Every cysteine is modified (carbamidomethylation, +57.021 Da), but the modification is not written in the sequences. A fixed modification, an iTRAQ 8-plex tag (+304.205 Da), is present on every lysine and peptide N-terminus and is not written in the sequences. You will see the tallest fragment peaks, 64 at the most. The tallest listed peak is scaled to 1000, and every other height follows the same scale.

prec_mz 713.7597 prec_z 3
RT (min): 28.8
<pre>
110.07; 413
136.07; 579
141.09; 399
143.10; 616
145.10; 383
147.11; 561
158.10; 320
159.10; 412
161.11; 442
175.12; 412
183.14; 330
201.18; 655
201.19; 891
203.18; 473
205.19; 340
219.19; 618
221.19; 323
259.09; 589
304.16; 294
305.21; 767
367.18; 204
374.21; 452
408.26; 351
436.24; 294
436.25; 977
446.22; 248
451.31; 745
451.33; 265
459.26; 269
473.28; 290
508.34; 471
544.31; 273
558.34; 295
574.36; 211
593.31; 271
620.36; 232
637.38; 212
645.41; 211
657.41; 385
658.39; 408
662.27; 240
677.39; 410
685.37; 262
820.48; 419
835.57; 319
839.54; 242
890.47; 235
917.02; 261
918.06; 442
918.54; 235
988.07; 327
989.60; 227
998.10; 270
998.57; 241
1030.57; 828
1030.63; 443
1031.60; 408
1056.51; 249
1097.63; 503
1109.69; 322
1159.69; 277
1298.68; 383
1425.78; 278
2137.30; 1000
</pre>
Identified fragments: 175.12 (y(1) +R); 374.21 (y(3) +AQ); 558.34 (y(5) +AL); 657.41 (y(6) +V); 820.48 (y(7) +Y); 436.25 (b(1) +M); 677.39 (b(4) +IAG); 1109.69 (b(5) +K); 408.26 (a(1)); 136.07 (imm. Y)
Assignment: MIAGKPLYVALAQR
Posterior probability: 99%
Modifications: only the fixed ones
Calculated mass: 2138.2859 Da
Precursor mass error: -13.4 ppm
Share of listed intensity explained: 18%
Bond coverage: 8 of 13
Residues the ladder does not order: I2-G4, P6-L7, A10-L11, A12-Q13

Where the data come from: Sample species: Arachis hypogaea. Experimental condition: run type: fraction series; material: shell; extract: high-pH reversed-phase peptide fraction; itraq channels: mixed treatment conditions. Proteolytic enzyme: trypsin. Acquisition instrument: TripleTOF 5600.